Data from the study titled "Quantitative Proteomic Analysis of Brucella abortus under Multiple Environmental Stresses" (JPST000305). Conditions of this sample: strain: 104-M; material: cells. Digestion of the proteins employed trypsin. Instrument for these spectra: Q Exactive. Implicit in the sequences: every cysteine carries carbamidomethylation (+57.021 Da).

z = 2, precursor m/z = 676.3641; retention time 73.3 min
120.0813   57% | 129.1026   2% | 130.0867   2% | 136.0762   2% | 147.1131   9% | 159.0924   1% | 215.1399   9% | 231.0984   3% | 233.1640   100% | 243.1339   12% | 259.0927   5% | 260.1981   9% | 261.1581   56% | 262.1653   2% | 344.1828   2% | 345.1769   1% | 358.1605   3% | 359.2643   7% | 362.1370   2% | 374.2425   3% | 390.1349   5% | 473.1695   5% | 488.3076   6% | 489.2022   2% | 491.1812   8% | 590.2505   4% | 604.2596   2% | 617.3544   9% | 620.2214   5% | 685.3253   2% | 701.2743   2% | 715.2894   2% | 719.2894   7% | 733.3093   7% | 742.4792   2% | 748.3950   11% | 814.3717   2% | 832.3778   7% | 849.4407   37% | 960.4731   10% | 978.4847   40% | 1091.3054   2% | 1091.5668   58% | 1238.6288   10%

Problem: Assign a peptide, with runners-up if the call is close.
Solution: LFLETMEEVLK [firm, 99%]

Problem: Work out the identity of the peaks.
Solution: 233.1640 a(2) | 1091.5668 y(9) | 120.0813 F immonium | 261.1581 b(2) | 978.4847 y(8) | 849.4407 y(7) | 243.1339 LE internal | 748.3950 y(6) | 960.4731 y(8)-H2O | 1238.6288 y(10) | 260.1981 y(2) | 147.1131 y(1) | 215.1399 LE-CO internal | 617.3544 y(5) | 491.1812 ETME internal | 359.2643 y(3) | 488.3076 y(4) | 390.1349 MEE internal | 259.0927 EE internal | 231.0984 ET internal | 358.1605 EEV internal | 374.2425 b(3) | 344.1828 LET internal | 129.1026 y(1)-H2O | 489.2022 MEEV internal | 130.0867 y(1)-NH3 | 362.1370 ETM internal